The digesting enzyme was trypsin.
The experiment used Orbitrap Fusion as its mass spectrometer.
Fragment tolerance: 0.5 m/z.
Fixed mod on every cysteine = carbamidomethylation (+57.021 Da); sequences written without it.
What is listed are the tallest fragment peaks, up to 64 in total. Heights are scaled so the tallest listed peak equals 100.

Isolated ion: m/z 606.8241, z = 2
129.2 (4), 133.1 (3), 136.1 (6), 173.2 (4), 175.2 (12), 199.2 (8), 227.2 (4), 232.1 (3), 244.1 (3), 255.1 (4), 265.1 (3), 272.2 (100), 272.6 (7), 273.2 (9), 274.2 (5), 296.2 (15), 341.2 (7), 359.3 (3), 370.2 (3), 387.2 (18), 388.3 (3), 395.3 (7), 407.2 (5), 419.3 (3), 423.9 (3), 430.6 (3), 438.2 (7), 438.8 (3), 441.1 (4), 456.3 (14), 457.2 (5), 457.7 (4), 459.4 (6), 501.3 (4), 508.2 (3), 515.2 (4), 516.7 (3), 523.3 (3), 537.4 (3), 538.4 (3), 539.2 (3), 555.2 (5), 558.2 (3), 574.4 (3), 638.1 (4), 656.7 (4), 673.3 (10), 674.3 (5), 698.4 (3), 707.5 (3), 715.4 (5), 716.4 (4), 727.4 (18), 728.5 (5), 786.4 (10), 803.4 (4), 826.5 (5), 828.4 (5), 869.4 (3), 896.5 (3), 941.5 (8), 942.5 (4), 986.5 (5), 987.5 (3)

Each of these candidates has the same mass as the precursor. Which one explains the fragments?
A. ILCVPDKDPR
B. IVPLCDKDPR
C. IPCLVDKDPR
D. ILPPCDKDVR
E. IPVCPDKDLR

ILCVPDKDPR, labeled A. Number of matched b and y ions: 10 for A, 8 for B, 8 for C, 4 for D and 2 for E.

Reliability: confident, 99%
Annotated peaks:
* 175.2 = y1
* 199.2 = a2
* 227.2 = b2
* 255.1 = y2-NH3
* 272.2 = y2
* 359.3 = a3
* 387.2 = y3 or b3
* 515.2 = y4
* 698.4 = b6
* 727.4 = y6
* 728.5 = y6 M+1
* 941.5 = b8
* 942.5 = b8 M+1
* 986.5 = y8
* 987.5 = y8 M+1